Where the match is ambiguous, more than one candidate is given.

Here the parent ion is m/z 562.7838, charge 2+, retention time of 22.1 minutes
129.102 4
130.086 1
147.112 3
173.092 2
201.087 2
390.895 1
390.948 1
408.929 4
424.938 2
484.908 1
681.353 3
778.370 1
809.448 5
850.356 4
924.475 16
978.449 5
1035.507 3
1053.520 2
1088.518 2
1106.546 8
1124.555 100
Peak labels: 129.102 y1-H2O, 130.086 y1-NH3, 147.112 y1, 173.092 a2, 201.087 b2, 681.353 y5, 809.448 y6, 850.356 b7, 924.475 y7, 978.449 b8, 1035.507 y8-H2O, 1053.520 y8, 1124.555 precursor
Sequence: AEDKENYKK
Estimated confidence: 99%
Elemental formula: C48H77N13O18; Calculated mass: 1123.5510 Da; Error: +1.9 ppm; Intensity explained: 88%; Bond coverage: 6 of 8; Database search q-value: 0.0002; Order not shown by the fragments: E5-Y7

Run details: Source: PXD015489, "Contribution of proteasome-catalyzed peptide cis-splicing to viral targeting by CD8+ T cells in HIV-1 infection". Organism: Homo sapiens. Sample details: strain: C8166; material: T cell line cells; treatment: uninfected; extract: HLA class I-bound peptides (W6/32 immunoprecipitation). The analysis was done without digesting the sample with a protease. Tandem mass spectra were obtained on Orbitrap Fusion Lumos.